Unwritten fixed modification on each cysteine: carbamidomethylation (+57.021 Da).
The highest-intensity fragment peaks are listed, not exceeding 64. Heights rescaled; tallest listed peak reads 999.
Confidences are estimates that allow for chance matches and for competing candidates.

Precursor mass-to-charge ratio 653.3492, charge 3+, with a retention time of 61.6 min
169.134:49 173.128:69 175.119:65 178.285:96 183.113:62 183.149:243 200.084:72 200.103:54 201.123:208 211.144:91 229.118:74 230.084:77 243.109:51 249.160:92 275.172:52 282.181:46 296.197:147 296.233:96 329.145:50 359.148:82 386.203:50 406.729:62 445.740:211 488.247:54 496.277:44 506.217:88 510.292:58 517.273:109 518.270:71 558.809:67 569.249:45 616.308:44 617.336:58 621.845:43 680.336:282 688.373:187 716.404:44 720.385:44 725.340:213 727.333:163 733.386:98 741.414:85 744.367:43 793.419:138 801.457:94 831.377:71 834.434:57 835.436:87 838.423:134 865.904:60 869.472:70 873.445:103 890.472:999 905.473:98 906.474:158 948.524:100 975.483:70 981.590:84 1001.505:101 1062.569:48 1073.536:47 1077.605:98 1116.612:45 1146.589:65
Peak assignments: 173.128 is a2 | 183.113 is b2-H2O | 183.149 is int(PL-CO) | 200.103 is int(AQ) | 201.123 is b2 | 211.144 is int(PL) | 243.109 is int(NQ) | 275.172 is y2 | 296.197 is b3-H2O | 329.145 is int(DVN) | 386.203 is y3-NH3 | 445.740 is y7^2 | 488.247 is int(PLYN) | 510.292 is b5-H2O | 517.273 is y4 | 616.308 is int(PLYNQ) | 680.336 is y5 | 741.414 is b7 | 744.367 is int(PLYNQQ) | 793.419 is y6 | 869.472 is b9 | 873.445 is y7-NH3 | 890.472 is y7 | 1001.505 is y8-NH3 | 1146.589 is y10
Peptide: LSIVDVNAGAQPLYNQQK
Probability: 99%
Mods: none; Formula: C86H140N24O28; Theoretical neutral mass: 1957.0269 Da; Intensity explained: 52%; Cleavages seen: 9 of 17; Measured neutral mass: 1957.026 Da; Residues the ladder does not order: L1-S2, I3-N7, A10-Q11, N15-Q16, Q17-K18

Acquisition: Sample species: Escherichia coli. The sample: run type: fraction series; strain: K12; material: affinity pull-down eluate from cell lysate; genotype: SPA-tagged nusG; treatment: anti-FLAG pull-down, bait NusG; extract: sulfo-SDA crosslinked tryptic peptides, peptide size exclusion fraction; fraction: SEC fraction 10. Protease used: trypsin. Instrument: Orbitrap Fusion Lumos.